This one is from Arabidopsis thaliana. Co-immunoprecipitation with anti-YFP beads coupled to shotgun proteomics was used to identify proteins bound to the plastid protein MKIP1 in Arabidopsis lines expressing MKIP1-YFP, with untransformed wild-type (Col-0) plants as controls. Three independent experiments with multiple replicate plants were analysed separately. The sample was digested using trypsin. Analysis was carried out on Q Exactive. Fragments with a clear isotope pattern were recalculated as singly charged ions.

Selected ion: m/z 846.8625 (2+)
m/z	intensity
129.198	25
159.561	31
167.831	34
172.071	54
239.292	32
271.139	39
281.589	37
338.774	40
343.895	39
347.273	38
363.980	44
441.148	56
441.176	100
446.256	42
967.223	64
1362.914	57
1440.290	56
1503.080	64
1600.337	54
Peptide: GNVWYDM(ox)SYDDAIK - about even, 60%
Neutral mass: 1691.710 Da
Peak annotations:
129.198	25	?
159.561	31	?
167.831	34	?
172.071	54	b2
239.292	32	?
271.139	39	b3
281.589	37	?
338.774	40	?
343.895	39	?
347.273	38	?
363.980	44	?
441.148	56	?
441.176	100	?
446.256	42	y4
967.223	64	?
1362.914	57	?
1440.290	56	?
1503.080	64	?
1600.337	54	?